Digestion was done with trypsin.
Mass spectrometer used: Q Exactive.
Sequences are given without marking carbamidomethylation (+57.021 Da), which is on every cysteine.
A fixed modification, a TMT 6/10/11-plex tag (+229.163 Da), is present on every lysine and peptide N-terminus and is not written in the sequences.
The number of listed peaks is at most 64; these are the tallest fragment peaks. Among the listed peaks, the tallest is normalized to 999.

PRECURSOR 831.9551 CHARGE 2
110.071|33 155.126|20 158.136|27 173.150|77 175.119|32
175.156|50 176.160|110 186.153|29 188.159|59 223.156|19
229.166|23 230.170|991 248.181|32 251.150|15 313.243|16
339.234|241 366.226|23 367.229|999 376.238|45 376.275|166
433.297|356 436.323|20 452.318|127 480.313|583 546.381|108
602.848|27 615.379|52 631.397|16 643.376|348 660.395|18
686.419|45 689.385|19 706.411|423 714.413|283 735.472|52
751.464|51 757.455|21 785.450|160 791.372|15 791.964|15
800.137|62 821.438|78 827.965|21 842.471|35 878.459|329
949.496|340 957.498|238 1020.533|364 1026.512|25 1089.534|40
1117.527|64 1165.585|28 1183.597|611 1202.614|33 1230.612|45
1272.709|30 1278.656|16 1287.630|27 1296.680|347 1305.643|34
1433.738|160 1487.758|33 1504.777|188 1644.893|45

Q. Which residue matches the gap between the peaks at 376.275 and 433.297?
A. Subtraction gives 57.022, which matches the residue mass of glycine (G) (57.021).

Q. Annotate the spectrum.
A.
110.071 → Imm-H
230.170 → whole tag
339.234 → a1
367.229 → b1
376.275 → y1
433.297 → y2
452.318 → a2
480.313 → b2
546.381 → y3
615.379 → a3
643.376 → b3
686.419 → a4
689.385 → y4-NH3
706.411 → y4
714.413 → b4
757.455 → a5
785.450 → b5
821.438 → y5
842.471 → b6
878.459 → y6
949.496 → y7
957.498 → b7
1020.533 → y8
1089.534 → a8
1117.527 → b8
1165.585 → y9-H2O
1183.597 → y9
1202.614 → a9
1230.612 → b9
1287.630 → b10
1296.680 → y10

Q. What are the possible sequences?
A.
* HIYAAGDCIGK	0.99

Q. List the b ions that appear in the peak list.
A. b1, b2, b3, b4, b5, b6, b7, b8, b9 and b10.

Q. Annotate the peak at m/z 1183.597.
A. The peak at m/z 1183.597 is y9: the last 9 residues (YAAGDCIGK), charge 1+.

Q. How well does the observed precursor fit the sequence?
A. Error in ppm: -0.5 (calculated m/z 831.9555).